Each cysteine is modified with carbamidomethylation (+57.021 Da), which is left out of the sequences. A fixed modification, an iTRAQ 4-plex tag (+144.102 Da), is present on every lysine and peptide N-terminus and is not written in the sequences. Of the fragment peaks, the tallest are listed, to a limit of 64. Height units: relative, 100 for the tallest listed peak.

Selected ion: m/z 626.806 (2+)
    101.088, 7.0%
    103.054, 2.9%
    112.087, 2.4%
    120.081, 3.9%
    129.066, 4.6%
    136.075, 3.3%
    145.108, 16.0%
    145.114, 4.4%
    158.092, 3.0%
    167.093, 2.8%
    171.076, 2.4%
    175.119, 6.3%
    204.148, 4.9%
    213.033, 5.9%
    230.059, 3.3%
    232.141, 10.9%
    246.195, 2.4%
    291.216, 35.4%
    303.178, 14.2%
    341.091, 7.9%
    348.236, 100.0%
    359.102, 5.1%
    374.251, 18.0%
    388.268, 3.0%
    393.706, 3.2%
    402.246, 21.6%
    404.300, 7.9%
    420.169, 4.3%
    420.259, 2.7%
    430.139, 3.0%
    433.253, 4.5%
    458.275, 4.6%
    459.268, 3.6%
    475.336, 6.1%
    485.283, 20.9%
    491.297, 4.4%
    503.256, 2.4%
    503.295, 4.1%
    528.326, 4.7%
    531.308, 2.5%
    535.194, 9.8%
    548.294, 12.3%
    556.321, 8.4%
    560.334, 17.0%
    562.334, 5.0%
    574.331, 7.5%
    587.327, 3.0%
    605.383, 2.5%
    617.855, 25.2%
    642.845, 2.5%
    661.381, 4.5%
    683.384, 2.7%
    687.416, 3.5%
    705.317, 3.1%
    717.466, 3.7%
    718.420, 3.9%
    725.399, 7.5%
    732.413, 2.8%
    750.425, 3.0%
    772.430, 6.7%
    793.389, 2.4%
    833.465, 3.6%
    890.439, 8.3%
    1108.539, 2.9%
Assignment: SMPTSMALDR (confidence 90%)
PTMs: only the fixed ones
Formula: C48[13C]3H89N14[15N]O17S2
Intensity explained: 10%
Taxon: Homo sapiens
Order taken from the database: T4-D9
Fragment matches:
| m/z | ion |
|---|---|
| 145.108 | tag ion |
| 232.141 | b1 |
| 890.439 | y8 |
| 175.119 | y1 |
| 204.148 | a1 |
| 158.092 | y1-17 |
| 793.389 | y7 |
| 112.087 | imm R-17 |

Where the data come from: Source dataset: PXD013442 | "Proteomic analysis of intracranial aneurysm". Sample: Homo sapiens. Recorded for this sample: material: brain vessel tissue; groups in itraq mix: control and three intracranial aneurysm subgroups (pooled). enzyme=trypsin. Instrument = LTQ Orbitrap; fragmentation = HCD.